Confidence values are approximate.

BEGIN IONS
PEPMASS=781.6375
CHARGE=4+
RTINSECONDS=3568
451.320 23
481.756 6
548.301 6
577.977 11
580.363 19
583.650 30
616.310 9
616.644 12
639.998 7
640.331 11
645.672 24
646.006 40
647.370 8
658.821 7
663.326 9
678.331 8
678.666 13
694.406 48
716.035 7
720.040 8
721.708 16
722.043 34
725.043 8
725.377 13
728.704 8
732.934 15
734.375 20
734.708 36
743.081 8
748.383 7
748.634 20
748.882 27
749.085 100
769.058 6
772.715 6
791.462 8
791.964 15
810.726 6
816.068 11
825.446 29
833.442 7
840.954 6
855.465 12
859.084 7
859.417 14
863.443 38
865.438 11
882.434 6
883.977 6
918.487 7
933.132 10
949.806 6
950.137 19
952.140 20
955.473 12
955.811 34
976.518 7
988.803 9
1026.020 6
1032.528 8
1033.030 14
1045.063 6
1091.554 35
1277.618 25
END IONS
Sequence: (tmtpro)-ENVTDIDADK(tmtpro)GS(ph)NNHMNEK(tmtpro) - 0.99
Mass error: +1.5 ppm; Share of listed intensity explained: 34%; Bonds covered: 12 of 18; From protein: Uncharacterized protein (PF3D7_1124300, Q8IIC0); Taxon: Plasmodium falciparum; Order not fixed by the main ion series: E1-N2, T4-D5, I6-D7, A8-D9, S12-N14
Peak annotations: 451.320: y1, 481.756: y5++, 548.301: b2, 580.363: y2, 616.310: y10+++, 616.644: y10+++ isotope, 647.370: b3, 658.821: y9-H3PO4++, 678.331: y12+++, 678.666: y12+++ isotope, 694.406: y3, 825.446: y4, 855.465: b10++, 859.417: y17+++, 863.443: b5, 883.977: b11++, 918.487: b12-H3PO4++, 1032.528: b14-H3PO4++, 1033.030: b14-H3PO4++ isotope, 1091.554: b7, 1277.618: b9

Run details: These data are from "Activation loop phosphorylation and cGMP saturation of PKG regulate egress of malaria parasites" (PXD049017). Source organism: Plasmodium falciparum 3D7. Sample details: strain: 3D7; material: schizonts; treatment: compound 2 for 2 h then washout for 15 min; extract: phosphopeptides (SMOAC TiO2 and Fe-NTA), high pH reversed-phase fraction; tmt mix: PKG-GFP control, pkg T695A and pkg T695E lines (rapamycin treated), 3 biological x 2 technical replicates; fraction: 4. Enzymatic digestion was performed using trypsin. MS instrument: Orbitrap Eclipse | fragmentation: CID.